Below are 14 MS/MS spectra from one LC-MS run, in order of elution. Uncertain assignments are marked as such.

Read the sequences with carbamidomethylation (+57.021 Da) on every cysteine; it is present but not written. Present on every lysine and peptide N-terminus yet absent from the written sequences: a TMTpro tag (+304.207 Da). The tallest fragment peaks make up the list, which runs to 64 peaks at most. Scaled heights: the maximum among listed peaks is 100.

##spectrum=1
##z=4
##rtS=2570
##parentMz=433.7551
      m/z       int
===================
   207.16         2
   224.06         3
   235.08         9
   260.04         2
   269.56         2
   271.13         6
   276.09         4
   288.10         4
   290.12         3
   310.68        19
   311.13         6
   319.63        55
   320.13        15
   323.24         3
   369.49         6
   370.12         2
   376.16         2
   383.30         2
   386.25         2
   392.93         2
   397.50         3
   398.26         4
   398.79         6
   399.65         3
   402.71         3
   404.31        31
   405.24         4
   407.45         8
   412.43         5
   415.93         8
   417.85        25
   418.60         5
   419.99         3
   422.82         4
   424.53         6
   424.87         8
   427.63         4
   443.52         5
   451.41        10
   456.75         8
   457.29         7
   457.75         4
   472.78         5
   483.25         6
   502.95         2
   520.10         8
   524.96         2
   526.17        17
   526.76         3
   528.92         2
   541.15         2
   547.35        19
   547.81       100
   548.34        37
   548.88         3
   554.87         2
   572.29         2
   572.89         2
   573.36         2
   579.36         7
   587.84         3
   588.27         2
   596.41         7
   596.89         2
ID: VSFEVTQGQK as its M+1 isotope (85%)
Formula: C65[13C]14H129N15[15N]4O23 | Explained intensity: 35% | Source protein: Cold shock protein (KY5_1988c, A0A291Q671) | Position in protein: 48-57
Explained peaks: 547.81 = y_7++ | 548.34 = b_7++ | 404.31 = b_1 | 451.41 = y_1 | 579.36 = y_2 | 405.24 = b_1 isotope

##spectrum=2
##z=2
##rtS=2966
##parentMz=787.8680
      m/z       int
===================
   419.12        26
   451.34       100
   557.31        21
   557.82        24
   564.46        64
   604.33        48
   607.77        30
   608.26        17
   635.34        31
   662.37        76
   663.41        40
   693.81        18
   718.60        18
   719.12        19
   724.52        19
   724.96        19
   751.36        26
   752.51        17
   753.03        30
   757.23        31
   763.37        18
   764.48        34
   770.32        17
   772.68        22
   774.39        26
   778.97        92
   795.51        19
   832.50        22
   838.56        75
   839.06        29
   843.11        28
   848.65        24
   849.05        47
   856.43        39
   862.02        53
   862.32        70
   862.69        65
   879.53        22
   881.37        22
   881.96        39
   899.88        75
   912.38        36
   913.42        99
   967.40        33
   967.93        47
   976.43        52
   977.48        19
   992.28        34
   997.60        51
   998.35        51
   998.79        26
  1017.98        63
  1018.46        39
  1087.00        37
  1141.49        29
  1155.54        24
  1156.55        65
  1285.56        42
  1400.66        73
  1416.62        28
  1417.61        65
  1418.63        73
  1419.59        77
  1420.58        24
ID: unknown

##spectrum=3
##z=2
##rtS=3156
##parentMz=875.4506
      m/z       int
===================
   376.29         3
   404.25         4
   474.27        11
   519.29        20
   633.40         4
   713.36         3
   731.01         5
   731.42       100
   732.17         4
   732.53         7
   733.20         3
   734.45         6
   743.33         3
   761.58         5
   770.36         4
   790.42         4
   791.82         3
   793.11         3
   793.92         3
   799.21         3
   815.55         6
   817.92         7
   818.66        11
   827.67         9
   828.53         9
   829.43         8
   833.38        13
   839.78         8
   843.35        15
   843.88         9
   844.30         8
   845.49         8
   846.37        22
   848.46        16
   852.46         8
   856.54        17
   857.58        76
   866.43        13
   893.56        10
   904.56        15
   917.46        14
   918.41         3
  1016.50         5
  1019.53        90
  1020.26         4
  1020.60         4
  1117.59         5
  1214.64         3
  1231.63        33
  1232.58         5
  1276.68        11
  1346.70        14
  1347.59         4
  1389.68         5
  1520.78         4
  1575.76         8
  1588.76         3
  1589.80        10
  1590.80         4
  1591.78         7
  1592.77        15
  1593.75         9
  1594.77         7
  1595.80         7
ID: VDNTVAN[Deamidated]GAEIGER (99%)
Formula: C66[13C]7H121N19[15N]2O28 | Explained intensity: 55% | Source protein: Bifunctional protein GlmU (glmU, A0A291Q9N7) | Position in protein: 299-312
Explained peaks: 731.42 = y_7 | 1019.53 = b_7 | 1231.63 = y_12 | 846.37 = y_8 | 519.29 = b_2 | 904.56 = b_6 | 1346.70 = y_13 | 917.46 = y_9 | 866.43 = parent-H2O++ | 833.38 = b_5 | 1276.68 = b_10 | 474.27 = y_4 | 1575.76 = b_13 | 734.45 = b_4 | 815.55 = b_5-H2O | 1389.68 = b_11 | 1117.59 = y_11 | 1232.58 = y_12 isotope | 1016.50 = y_10 | 633.40 = b_3 | 1347.59 = y_13 isotope | 404.25 = b_1 | 376.29 = a_1 | 918.41 = y_9 isotope | 1214.64 = y_12-NH3 | 713.36 = y_7-H2O

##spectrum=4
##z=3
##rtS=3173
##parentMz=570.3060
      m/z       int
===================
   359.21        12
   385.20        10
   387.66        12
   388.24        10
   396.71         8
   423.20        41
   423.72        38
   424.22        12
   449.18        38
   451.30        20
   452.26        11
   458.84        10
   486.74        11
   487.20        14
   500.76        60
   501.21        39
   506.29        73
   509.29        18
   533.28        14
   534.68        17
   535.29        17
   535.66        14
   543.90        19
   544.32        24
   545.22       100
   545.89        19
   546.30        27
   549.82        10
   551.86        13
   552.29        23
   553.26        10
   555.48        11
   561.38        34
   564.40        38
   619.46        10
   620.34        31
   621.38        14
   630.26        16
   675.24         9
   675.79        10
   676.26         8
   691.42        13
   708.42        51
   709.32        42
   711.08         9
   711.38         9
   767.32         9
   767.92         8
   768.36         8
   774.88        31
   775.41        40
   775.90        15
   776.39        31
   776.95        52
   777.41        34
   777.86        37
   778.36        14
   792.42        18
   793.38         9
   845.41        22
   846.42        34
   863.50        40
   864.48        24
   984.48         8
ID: VSEATAHYGEALR as its M+1 isotope (99%)
Formula: C68[13C]7H119N19[15N]2O24 | Explained intensity: 34% | Source protein: SWIM-type domain-containing protein (KY5_4893c, A0A291QDX7) | Position in protein: 307-319
Explained peaks: 545.22 = y_5 or y_10++ | 500.76 = b_7++ | 708.42 = y_6 | 423.20 = y_7++ | 863.50 = b_6 | 620.34 = b_3 | 864.48 = b_6 isotope | 845.41 = y_7 | 792.42 = b_5 | 509.29 = y_9++ | 621.38 = b_3 isotope | 691.42 = b_4 | 359.21 = y_3 | 458.84 = y_8++ | 675.79 = b_10++ | 767.32 = b_12++ | 711.08 = b_11++ | 793.38 = b_5 isotope | 396.71 = b_5++

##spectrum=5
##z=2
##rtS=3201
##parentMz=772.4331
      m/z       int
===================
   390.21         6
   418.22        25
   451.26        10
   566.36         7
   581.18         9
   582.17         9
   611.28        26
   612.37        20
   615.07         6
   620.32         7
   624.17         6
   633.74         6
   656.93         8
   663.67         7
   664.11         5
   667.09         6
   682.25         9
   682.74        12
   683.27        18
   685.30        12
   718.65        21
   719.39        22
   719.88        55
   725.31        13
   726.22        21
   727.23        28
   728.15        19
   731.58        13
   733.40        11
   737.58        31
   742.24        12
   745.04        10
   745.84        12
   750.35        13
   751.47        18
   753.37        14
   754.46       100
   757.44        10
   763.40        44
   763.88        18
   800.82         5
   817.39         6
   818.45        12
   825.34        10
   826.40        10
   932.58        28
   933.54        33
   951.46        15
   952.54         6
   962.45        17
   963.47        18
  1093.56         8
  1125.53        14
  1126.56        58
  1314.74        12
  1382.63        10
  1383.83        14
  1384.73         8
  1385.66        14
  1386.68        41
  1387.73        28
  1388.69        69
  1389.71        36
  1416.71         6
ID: IYHVDCK as its M+1 isotope (99%)
Formula: C57[13C]14H113N13[15N]4O18S | Explained intensity: 15%
Explained peaks: 932.58 = b_5 | 611.28 = y_2 | 418.22 = b_1 | 726.22 = y_3 | 962.45 = y_5 | 1125.53 = y_6 | 825.34 = y_4 | 451.26 = y_1 | 581.18 = b_2 | 390.21 = a_1 | 817.39 = b_4

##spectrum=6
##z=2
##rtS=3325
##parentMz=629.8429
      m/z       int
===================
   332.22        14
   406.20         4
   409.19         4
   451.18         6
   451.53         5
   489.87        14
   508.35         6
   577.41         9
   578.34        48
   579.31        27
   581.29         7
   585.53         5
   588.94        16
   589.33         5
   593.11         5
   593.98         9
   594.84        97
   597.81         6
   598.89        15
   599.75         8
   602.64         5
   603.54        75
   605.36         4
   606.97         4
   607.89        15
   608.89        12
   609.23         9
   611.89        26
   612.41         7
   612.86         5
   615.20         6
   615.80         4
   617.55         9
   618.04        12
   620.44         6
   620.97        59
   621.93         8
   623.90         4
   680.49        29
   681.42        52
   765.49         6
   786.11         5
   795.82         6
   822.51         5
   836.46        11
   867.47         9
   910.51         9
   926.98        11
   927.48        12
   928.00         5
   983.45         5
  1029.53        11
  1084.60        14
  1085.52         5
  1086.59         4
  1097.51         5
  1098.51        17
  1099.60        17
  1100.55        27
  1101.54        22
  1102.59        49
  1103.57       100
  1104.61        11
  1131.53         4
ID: SADVSAFTR as its M+1 isotope (30%)
Explained peaks: 578.34 = b_3 | 680.49 = y_6 | 581.29 = y_5 | 620.44 = parent-H2O++ | 406.20 = y_3-NH3

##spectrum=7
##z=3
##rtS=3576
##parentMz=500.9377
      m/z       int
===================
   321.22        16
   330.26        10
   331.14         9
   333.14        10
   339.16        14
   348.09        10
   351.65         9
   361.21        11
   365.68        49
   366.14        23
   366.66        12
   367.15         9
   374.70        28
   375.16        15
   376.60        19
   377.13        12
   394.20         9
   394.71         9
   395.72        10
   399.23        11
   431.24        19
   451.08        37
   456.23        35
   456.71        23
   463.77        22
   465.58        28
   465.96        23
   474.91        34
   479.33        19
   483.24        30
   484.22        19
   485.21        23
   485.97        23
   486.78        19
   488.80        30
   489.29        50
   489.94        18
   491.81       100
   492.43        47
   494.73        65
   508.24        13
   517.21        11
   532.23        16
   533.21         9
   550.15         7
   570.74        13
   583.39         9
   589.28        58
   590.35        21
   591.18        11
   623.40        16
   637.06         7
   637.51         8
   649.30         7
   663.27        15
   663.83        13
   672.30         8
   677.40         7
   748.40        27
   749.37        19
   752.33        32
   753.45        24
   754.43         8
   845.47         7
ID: TVATAYGNGWR as its M+1 isotope (98%)
Formula: C61[13C]7H103N17[15N]2O19 | Explained intensity: 29%
Explained peaks: 494.73 = parent-H2O+++ | 589.28 = y_5 | 365.68 = b_5-H2O++ | 456.23 = b_6++ | 752.33 = y_6 | 374.70 = b_5++ | 748.40 = b_5 | 590.35 = y_5 isotope | 376.60 = y_6++ | 532.23 = y_4 | 663.27 = b_10++ | 361.21 = y_2 | 677.40 = b_4

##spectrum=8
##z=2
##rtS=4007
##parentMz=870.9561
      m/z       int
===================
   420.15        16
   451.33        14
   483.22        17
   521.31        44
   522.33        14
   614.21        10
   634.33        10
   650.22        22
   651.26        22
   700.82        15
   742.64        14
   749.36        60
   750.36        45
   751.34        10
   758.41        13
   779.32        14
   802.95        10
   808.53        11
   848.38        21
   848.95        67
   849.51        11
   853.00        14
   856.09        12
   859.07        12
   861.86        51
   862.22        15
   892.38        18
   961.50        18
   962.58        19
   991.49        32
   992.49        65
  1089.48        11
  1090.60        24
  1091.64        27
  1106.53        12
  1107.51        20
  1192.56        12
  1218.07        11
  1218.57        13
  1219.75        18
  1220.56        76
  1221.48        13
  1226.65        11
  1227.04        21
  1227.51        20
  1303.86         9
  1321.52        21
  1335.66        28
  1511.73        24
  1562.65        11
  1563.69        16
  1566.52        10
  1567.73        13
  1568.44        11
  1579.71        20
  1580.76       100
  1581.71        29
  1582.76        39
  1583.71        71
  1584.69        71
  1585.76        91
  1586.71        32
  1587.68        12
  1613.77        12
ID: TDLDVLETETGSR as its M+1 isotope (99%)
Formula: C66[13C]7H123N17[15N]2O29 | Explained intensity: 24% | Source protein: Regulatory protein (KY5_0473c, A0A291Q180) | Position in protein: 446-458
Explained peaks: 749.36 = b_4 | 861.86 = parent-H2O++ | 521.31 = b_2 | 991.49 = y_9 | 1090.60 = b_7 | 650.22 = y_6 | 848.38 = b_5 | 892.38 = y_8 | 1219.75 = y_11 | 961.50 = b_6 | 420.15 = y_4 | 779.32 = y_7 | 522.33 = b_2 isotope | 1106.53 = y_10 | 1089.48 = y_10-NH3 | 634.33 = b_3

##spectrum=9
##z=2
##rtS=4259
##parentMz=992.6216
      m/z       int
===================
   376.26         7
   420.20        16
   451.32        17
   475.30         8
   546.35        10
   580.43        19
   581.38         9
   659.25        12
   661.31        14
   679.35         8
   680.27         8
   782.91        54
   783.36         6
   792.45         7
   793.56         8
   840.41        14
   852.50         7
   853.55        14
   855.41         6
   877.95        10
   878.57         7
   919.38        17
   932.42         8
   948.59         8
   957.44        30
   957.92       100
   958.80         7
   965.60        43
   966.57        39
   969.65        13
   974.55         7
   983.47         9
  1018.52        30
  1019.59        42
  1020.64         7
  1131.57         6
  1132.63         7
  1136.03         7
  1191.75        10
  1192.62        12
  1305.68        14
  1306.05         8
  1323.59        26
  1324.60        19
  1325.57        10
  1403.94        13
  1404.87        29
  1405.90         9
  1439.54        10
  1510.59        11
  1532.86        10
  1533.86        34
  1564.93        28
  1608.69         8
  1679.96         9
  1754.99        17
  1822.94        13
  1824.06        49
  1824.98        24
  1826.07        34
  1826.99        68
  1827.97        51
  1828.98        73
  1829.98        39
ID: DKLPELVEK as its M+1 isotope (99%)
Formula: C72[13C]21H158N14[15N]6O25 | Explained intensity: 21% | Source protein: Phospho-2-dehydro-3-deoxyheptonate aldolase (KY5_2099c, A0A291Q6K7) | Position in protein: 367-375
Explained peaks: 782.91 = y_8++ | 965.60 = b_3 | 1018.52 = y_6 | 580.43 = y_2 | 451.32 = y_1 | 420.20 = b_1 | 661.31 = y_3-H2O | 1403.94 = b_7 | 1191.75 = b_5 | 1532.86 = b_8 | 581.38 = y_2 isotope | 948.59 = b_3-NH3 | 679.35 = y_3 | 792.45 = y_4 | 852.50 = b_2 | 1131.57 = y_7

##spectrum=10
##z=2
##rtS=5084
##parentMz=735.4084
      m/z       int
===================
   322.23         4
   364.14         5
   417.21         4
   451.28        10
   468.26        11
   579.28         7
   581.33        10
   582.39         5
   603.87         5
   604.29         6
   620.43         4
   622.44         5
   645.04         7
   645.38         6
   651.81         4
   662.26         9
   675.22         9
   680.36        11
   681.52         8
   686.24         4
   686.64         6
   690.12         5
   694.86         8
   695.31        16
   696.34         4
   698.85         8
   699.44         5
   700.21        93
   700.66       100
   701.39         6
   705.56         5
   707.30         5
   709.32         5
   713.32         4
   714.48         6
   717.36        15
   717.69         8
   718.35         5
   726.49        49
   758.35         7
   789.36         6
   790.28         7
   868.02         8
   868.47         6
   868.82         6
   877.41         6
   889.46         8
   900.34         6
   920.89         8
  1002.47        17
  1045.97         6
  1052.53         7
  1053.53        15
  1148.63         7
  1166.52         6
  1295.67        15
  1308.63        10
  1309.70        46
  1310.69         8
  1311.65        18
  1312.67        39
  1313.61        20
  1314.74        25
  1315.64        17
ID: not identified

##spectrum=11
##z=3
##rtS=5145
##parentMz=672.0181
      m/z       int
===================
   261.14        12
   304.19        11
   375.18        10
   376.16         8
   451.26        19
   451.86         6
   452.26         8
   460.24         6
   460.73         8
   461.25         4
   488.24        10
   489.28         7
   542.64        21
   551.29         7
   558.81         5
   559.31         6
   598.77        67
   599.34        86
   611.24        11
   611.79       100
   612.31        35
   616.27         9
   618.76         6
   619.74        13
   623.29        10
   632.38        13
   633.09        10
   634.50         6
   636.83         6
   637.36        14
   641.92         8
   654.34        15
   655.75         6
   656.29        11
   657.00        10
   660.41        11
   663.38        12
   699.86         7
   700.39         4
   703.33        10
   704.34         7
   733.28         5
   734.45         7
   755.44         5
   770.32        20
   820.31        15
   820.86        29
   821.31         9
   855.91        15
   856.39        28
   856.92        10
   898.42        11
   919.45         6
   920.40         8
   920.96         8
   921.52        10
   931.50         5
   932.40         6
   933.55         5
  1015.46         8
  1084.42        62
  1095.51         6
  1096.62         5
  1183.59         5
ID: AQQTWYDLSQLAER as its M+1 isotope (99%)
Formula: C83[13C]7H138N22[15N]2O28 | Explained intensity: 23% | Source protein: Chromosome partition protein Smc (smc, A0A291QGT7) | Position in protein: 286-299
Explained peaks: 599.34 = b_7++ | 855.91 = b_12++ | 820.31 = b_11++ | 632.38 = b_3 | 656.29 = b_8++ | 304.19 = y_2 | 703.33 = y_6 | 375.18 = y_3 | 488.24 = y_4 | 616.27 = y_5 | 919.45 = b_5 | 755.44 = y_12++ | 931.50 = y_8 | 733.28 = b_4

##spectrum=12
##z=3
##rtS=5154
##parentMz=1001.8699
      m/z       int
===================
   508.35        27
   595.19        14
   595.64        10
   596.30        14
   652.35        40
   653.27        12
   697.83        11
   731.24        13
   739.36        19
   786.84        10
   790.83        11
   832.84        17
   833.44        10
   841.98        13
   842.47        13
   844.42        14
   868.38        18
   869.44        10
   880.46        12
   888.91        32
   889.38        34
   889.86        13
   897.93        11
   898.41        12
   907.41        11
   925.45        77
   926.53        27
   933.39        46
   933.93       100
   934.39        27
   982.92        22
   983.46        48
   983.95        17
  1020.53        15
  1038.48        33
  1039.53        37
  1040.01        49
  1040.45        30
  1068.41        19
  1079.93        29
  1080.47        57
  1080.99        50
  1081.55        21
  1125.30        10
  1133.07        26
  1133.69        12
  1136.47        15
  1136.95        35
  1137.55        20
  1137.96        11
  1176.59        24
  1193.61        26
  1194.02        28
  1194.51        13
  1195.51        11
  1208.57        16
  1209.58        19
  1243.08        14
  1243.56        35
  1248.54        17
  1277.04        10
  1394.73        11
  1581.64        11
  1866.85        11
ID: AVN[Deamidated]GVNYSVDAGETLAVLGESGSGK (75%) / AVNGVN[Deamidated]YSVDAGETLAVLGESGSGK (15%)
Explained peaks (best match): 933.93 = b_16++ | 925.45 = y_7 | 1040.01 = b_18++ | 983.46 = b_17++ | 652.35 = y_4 | 1038.48 = y_8 | 508.35 = y_2 | 926.53 = y_7 isotope | 1133.07 = b_20++ | 1176.59 = b_21++ | 1137.55 = y_9 | 739.36 = y_5 | 1209.58 = b_9 | 1068.41 = b_19++ | 868.38 = y_6 | 1248.54 = b_23++ | 832.84 = b_14-H2O++ | 1208.57 = y_10 | 1020.53 = y_8-H2O | 595.19 = y_3 | 841.98 = b_14++ | 653.27 = y_4 isotope | 907.41 = y_7-H2O | 897.93 = y_16++ | 1581.64 = b_13 | 1866.85 = b_16 | 1277.04 = b_24++ | 869.44 = y_6 isotope

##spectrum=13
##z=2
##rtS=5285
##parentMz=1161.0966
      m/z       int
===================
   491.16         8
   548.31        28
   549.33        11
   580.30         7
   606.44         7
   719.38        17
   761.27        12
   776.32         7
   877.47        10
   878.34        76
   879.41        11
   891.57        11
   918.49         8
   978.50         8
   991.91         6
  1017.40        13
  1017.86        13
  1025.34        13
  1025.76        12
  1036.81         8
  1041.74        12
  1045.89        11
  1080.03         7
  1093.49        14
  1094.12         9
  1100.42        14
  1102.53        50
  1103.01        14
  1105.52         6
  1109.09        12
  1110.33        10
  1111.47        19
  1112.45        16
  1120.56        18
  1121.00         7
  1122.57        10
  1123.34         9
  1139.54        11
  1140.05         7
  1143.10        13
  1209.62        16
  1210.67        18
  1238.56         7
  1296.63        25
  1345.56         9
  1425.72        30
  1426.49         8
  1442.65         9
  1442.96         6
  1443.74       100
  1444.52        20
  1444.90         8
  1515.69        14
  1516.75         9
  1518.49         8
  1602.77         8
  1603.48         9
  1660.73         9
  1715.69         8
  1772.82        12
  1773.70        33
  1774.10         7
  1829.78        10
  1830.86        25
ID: TTVLGTTSGSSFPTNDYGIV (90%)
Formula: C96[13C]7H162N22[15N]2O36 | Explained intensity: 39% | Source protein: Serine protease (KY5_1625c, A0A291Q580) | Position in protein: 163-182
Explained peaks: 1443.74 = b_12 | 878.34 = y_8 | 1425.72 = b_12-H2O | 1296.63 = b_11 | 719.38 = b_4 | 1209.62 = b_10 | 1112.45 = y_10 | 1025.34 = y_9 | 879.41 = y_8 isotope | 1122.57 = b_9 | 877.47 = b_6 | 1602.77 = y_16 | 1715.69 = y_17 | 978.50 = b_7 | 776.32 = b_5 | 1238.56 = y_12-H2O | 606.44 = b_3 | 1105.52 = b_9-NH3

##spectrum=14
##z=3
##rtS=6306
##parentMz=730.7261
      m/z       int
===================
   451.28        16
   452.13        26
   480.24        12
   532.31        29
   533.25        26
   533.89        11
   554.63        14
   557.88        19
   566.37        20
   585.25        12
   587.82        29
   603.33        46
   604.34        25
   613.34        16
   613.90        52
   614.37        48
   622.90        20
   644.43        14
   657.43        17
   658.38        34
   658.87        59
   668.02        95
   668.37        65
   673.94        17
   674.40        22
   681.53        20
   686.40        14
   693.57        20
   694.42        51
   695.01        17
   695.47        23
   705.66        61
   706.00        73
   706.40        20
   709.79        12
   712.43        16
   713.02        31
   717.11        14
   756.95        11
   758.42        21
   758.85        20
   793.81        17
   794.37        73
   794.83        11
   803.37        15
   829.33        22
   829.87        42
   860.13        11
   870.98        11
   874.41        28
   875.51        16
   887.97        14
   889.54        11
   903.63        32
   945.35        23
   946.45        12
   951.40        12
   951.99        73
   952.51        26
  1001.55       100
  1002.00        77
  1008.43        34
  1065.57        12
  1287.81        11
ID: GELQQ[Deamidated]VATLAAEAADELR (20%) / GELQ[Deamidated]QVATLAAEAADELR (15%)
Too few site-determining ions to place the modification firmly.
Explained peaks (best match): 951.99 = b_16++ | 658.87 = b_10++ | 694.42 = b_11++ | 614.37 = b_9-H2O++ | 603.33 = y_5 | 829.87 = b_14++ | 1008.43 = b_17++ | 532.31 = y_4 | 874.41 = y_8 | 945.35 = y_9 | 674.40 = y_6 | 758.85 = b_12++ | 793.81 = y_15++ | 875.51 = y_8 isotope | 803.37 = y_7 | 585.25 = y_5-H2O | 946.45 = y_9 isotope

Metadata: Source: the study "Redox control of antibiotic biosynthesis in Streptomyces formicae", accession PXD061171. Source species: Streptomyces formicae. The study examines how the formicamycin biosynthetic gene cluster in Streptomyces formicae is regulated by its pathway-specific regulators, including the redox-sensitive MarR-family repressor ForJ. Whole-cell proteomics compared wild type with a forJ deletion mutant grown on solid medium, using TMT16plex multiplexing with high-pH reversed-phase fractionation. The sample: material: whole-cell biomass; medium: SFM agar; time: 5 days growth. The proteins had been digested by trypsin. The instrument was Orbitrap Eclipse, and the fragmentation method was CID. Low-resolution MS/MS; allow 0.5 m/z on fragment masses.